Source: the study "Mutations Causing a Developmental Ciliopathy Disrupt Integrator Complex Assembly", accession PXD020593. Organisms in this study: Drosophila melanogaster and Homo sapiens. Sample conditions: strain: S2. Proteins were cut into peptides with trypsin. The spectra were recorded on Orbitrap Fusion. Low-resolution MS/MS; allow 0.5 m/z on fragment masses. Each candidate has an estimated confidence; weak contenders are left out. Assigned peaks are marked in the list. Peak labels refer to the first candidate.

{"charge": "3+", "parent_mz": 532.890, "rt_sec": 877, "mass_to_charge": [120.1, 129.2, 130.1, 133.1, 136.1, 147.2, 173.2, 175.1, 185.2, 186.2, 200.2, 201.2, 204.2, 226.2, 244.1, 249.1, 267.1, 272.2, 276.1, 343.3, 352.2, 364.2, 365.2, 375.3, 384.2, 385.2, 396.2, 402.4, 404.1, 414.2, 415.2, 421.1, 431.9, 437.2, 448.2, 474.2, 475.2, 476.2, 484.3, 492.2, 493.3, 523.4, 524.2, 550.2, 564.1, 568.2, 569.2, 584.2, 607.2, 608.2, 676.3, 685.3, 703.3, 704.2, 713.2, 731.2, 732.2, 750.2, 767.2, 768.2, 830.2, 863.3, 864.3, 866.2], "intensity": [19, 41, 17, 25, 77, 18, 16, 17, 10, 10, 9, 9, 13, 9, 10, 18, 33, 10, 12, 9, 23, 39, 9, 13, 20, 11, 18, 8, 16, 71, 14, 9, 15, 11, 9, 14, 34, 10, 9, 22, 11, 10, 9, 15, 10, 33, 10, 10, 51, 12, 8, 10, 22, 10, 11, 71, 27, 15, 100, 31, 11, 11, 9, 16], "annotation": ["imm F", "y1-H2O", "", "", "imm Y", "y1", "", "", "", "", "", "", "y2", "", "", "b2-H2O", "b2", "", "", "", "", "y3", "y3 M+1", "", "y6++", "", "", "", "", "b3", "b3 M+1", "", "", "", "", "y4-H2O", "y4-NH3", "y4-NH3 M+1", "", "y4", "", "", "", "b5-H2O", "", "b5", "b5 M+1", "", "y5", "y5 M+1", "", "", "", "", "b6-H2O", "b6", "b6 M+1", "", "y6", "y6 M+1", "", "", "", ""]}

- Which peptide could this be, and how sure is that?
  EHFPGYVC[Carbamidomethyl]DQC[Carbamidomethyl]GK [very high]